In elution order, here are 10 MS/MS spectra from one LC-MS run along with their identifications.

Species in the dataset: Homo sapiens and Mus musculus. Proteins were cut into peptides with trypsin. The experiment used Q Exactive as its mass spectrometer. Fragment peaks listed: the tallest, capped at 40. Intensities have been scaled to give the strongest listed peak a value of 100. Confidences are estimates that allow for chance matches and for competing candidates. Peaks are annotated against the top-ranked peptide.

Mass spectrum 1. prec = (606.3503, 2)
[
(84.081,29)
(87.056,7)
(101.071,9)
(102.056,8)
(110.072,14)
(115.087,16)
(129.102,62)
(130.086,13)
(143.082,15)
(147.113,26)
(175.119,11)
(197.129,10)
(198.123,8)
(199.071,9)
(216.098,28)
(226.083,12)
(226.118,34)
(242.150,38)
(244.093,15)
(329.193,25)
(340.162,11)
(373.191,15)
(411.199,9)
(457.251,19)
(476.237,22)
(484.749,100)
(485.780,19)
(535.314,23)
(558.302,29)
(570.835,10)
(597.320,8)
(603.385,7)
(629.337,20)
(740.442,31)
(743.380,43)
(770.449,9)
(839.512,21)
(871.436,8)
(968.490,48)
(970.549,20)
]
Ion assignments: y1 at 147.11, y5 at 603.39, y6 at 740.44, y7 at 839.51, y8 at 970.55, y8²⁺ at 485.78, y9²⁺ at 535.31, y10²⁺ at 570.84, b2 at 143.08, b3 at 242.15, b4 at 373.19, y1-H2O at 129.10, y1-NH3 at 130.09, a2 at 115.09, imm. K-NH3 at 84.08, imm. Q at 101.07, imm. H at 110.07
Peptide: AAVMVHQLSKK, 99%
Precursor error: +0.4 ppm; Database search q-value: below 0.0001; Measured neutral mass: 1210.686 Da
Probably mixed in: NEPQNATGAPGR (2+), giving y1 at 175.12, b2 at 244.09, y3 at 329.19, y5 at 457.25, y6 at 558.30, y7 at 629.34, y8 at 743.38, y9 at 871.44, y10 at 968.49

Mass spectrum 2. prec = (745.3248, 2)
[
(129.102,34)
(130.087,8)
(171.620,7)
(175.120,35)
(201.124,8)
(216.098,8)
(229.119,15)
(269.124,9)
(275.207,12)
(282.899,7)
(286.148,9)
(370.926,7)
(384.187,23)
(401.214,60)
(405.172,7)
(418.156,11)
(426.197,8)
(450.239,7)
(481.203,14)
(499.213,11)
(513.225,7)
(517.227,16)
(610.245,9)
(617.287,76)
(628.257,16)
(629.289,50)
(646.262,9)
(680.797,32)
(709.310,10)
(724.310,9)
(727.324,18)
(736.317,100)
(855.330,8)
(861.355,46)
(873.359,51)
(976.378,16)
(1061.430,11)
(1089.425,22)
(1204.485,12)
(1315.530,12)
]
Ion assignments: y1 at 175.12, y3 at 401.21, y5 at 617.29, y7 at 861.36, y8 at 976.38, y10 at 1204.49, y11²⁺ at 680.80, b2 at 286.15, b5 at 629.29, b7 at 873.36, b9 at 1089.43, b11 at 1315.53, y3-NH3 at 384.19, y4-NH3 at 513.23, b2-NH3 at 269.12, a9 at 1061.43, parent-H2O²⁺ at 736.32, int(EV-CO) at 201.12, int(EV) at 229.12
Peptide: EREVDEDSEPER, 99%
Precursor error: +1.5 ppm; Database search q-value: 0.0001; Measured neutral mass: 1488.635 Da

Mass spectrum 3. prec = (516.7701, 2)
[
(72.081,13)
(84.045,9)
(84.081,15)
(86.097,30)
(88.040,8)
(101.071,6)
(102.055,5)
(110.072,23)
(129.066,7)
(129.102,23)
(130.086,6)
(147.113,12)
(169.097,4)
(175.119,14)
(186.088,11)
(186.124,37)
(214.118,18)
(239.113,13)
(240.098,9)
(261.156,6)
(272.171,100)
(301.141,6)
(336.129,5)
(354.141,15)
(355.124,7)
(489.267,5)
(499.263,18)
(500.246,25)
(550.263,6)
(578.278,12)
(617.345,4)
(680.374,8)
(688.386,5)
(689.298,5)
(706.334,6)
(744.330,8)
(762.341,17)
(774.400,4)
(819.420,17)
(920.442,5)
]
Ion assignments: y1 at 147.11, y6 at 578.28, y7 at 706.33, y8 at 819.42, b2 at 214.12, y1-H2O at 129.10, y1-NH3 at 130.09, a2 at 186.12, imm. V at 72.08, imm. E-H2O at 84.05, imm. K-NH3 at 84.08, imm. L/I at 86.10, imm. Q at 101.07, imm. E at 102.06
Peptide: NVLQGGESTK, 90%
Precursor error: +0.9 ppm; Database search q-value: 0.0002; Measured neutral mass: 1031.526 Da
Probably mixed in: HTDPVPDPR (2+), giving y1 at 175.12, b2 at 239.11, y2 at 272.17, b3 at 354.14, b5 at 550.26, y6 at 680.37, b7 at 762.34

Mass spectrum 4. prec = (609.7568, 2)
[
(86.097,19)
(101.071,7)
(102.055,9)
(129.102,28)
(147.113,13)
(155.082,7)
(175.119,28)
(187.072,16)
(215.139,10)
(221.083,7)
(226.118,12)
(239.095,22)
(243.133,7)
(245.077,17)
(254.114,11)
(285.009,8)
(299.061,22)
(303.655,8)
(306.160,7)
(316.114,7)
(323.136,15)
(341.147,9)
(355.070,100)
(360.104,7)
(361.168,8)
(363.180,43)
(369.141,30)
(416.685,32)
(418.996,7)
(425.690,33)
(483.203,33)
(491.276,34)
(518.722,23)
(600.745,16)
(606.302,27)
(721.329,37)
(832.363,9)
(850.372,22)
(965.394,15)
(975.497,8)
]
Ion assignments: y1 at 175.12, y2 at 306.16, y3 at 363.18, y4 at 491.28, y5 at 606.30, y5²⁺ at 303.66, y6 at 721.33, y6²⁺ at 361.17, y7 at 850.37, y7²⁺ at 425.69, y8 at 965.39, y8²⁺ at 483.20, y9²⁺ at 518.72, b3 at 254.11, b4 at 369.14, y7-H2O at 832.36, y7-H2O²⁺ at 416.69, a2 at 155.08, a3 at 226.12, a4 at 341.15, parent-H2O²⁺ at 600.75, int(AD) at 187.07, int(DE) at 245.08, int(ADE) at 316.11, int(DED) at 360.10, imm. Q at 101.07, imm. E at 102.06
Peptide: [Gln->pyro-Glu]-QAADEDDKGMR, 99%
Precursor error: +0.6 ppm; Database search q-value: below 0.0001; Measured neutral mass: 1217.499 Da

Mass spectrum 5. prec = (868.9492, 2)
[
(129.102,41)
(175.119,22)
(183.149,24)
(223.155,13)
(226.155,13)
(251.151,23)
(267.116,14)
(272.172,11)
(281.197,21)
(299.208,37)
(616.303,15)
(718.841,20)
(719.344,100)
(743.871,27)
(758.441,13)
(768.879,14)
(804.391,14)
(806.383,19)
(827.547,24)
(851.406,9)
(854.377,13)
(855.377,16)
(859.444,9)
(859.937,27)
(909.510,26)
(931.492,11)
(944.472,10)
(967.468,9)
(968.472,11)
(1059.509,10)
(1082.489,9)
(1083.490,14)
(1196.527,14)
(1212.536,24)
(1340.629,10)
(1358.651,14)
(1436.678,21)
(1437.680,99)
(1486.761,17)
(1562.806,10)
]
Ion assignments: y1 at 175.12, y6 at 616.30, y9 at 944.47, y10 at 1059.51, y13 at 1358.65, y14 at 1486.76, y14²⁺ at 743.87, b2 at 251.15, b15 at 1562.81, y13-H2O at 1340.63, a2 at 223.16, parent-H2O²⁺ at 859.94
Peptide: HLKAEVDAEKPGATDR, 90%
Precursor error: -0.8 ppm; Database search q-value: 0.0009; Measured neutral mass: 1735.884 Da

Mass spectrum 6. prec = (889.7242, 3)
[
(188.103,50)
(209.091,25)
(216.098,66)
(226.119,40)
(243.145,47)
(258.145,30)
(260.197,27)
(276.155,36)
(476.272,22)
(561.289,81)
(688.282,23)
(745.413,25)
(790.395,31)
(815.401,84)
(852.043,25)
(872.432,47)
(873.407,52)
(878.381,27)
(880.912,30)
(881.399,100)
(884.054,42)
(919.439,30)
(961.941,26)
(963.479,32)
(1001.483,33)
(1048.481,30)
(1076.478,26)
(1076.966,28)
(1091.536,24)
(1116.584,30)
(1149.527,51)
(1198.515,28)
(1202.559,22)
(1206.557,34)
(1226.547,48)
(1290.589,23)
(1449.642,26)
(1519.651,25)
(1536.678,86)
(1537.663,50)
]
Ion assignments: y2 at 276.16, y8 at 815.40, y9 at 1001.48, y11 at 1202.56, y17²⁺ at 961.94, y19²⁺ at 1076.48, y22²⁺ at 1226.55, b2 at 216.10, y2-H2O at 258.15, a2 at 188.10, parent-NH3³⁺ at 884.05
Peptide: NTGGWNDYKNNNSSNWGGGRPDEK, 90%
Precursor error: +0.5 ppm; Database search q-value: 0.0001; Measured neutral mass: 2666.151 Da
Probably mixed in: KKPFMLDEEGDTQTEETQPSETK (3+), giving y5 at 561.29, y7 at 790.40, y8 at 919.44, y9 at 1048.48, y10 at 1149.53

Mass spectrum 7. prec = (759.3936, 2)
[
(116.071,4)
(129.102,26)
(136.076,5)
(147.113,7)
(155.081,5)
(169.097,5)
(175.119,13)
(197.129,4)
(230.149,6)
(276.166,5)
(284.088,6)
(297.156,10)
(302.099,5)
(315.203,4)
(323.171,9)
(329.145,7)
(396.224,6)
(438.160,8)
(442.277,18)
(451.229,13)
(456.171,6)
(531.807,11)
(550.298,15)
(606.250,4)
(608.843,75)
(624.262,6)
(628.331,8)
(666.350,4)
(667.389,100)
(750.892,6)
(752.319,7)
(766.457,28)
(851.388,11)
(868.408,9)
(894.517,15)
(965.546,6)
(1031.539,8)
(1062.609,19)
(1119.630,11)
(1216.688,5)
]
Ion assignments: y1 at 175.12, y4 at 442.28, y6 at 667.39, y7 at 766.46, y8 at 894.52, y9 at 965.55, y10 at 1062.61, y10²⁺ at 531.81, y11 at 1119.63, y12 at 1216.69, y12²⁺ at 608.84, y13²⁺ at 666.35, b3 at 302.10, b5 at 456.17, b7 at 624.26, b8 at 752.32, b9 at 851.39, b3-H2O at 284.09, b5-H2O at 438.16, b7-H2O at 606.25, int(PG) at 155.08, int(PA) at 169.10, int(VP) at 197.13, int(PAQ) at 297.16, int(PQP) at 323.17, int(PAQV) at 396.22, int(PGPAQ) at 451.23, int(PGPAQV) at 550.30
Peptide: EGDPGPAQVPQPAVR, 90%
Precursor error: +6.1 ppm; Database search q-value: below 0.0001; Measured neutral mass: 1516.773 Da

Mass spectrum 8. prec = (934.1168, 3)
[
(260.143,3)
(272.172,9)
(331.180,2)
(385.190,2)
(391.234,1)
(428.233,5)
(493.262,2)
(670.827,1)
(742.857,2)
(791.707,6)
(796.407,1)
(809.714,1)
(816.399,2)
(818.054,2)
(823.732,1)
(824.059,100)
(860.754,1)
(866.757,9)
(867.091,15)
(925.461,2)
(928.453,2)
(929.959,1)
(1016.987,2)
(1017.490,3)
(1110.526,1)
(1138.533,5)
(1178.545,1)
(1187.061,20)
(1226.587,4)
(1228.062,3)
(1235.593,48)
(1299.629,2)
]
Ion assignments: y9²⁺ at 493.26, y12²⁺ at 670.83, y14²⁺ at 742.86, y15²⁺ at 816.40, y17²⁺ at 929.96, y19²⁺ at 1016.99, y22²⁺ at 1138.53, y23²⁺ at 1187.06, y24²⁺ at 1235.59, y24³⁺ at 824.06, y25²⁺ at 1299.63, y25³⁺ at 866.76, b3 at 331.18, b4 at 428.23, y7-NH3 at 796.41, y11-NH3 at 1226.59, y23-NH3²⁺ at 1178.55, parent-NH3³⁺ at 928.45, y25³⁺ M+1 at 867.09, y19²⁺ M+1 at 1017.49
Peptide: AMKPPGGESSNLFGSPEEATPSSRPNR, 90%
Precursor error: +1.4 ppm; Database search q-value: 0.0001; Measured neutral mass: 2799.329 Da

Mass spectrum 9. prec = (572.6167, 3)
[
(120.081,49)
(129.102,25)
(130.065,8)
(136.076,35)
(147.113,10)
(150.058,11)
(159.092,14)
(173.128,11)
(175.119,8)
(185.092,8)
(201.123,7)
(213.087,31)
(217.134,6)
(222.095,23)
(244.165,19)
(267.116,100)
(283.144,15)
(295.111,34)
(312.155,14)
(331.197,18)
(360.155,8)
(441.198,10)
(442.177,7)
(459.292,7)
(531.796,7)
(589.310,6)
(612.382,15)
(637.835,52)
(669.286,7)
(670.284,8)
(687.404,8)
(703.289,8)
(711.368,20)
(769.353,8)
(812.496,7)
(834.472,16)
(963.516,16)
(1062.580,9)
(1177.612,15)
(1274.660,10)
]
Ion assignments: y1 at 147.11, y2 at 244.17, y3 at 331.20, y4 at 459.29, y6 at 687.40, y7 at 834.47, y8 at 963.52, y9 at 1062.58, y9²⁺ at 531.80, y10 at 1177.61, y10²⁺ at 589.31, y11 at 1274.66, y11²⁺ at 637.84, y12²⁺ at 711.37, b2 at 295.11, b3 at 442.18, y1-H2O at 129.10, a2 at 267.12, int(SP) at 185.09, int(PD) at 213.09, int(PDV) at 312.16, int(FPD) at 360.16, int(PDVE) at 441.20, int(PDVEFD) at 703.29, imm. F at 120.08, imm. Y at 136.08
Peptide: MYFPDVEFDIKSPK, 99%
Precursor error: +0.4 ppm; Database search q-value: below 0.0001; Measured neutral mass: 1714.828 Da

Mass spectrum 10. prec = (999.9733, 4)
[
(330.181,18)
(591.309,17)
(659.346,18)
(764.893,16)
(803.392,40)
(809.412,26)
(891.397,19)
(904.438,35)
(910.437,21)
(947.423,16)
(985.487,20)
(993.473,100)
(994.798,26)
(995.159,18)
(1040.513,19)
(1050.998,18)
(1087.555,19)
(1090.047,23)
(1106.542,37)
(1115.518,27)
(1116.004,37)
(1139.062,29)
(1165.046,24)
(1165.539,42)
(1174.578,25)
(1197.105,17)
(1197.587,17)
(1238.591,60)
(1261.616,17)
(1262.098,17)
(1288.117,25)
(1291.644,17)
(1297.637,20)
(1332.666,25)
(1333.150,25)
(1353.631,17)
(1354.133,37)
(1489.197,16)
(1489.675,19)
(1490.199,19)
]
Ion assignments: y5 at 591.31, y7 at 803.39, y8 at 904.44, y18²⁺ at 993.47, y19²⁺ at 1051.00, y20²⁺ at 1115.52, y21²⁺ at 1165.05, y22²⁺ at 1238.59, y23²⁺ at 1288.12, y24²⁺ at 1353.63, y27²⁺ at 1489.20, y9-H2O at 985.49, b3-H2O at 330.18, b6-H2O at 659.35, y21²⁺ M+1 at 1165.54, y24²⁺ M+1 at 1354.13
Peptide: FTVDTISAGQGDVMVFVEDPEGNKEEAQVTPDSDKNK, 90%
Precursor error: +1.5 ppm; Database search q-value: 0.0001; Measured neutral mass: 3995.864 Da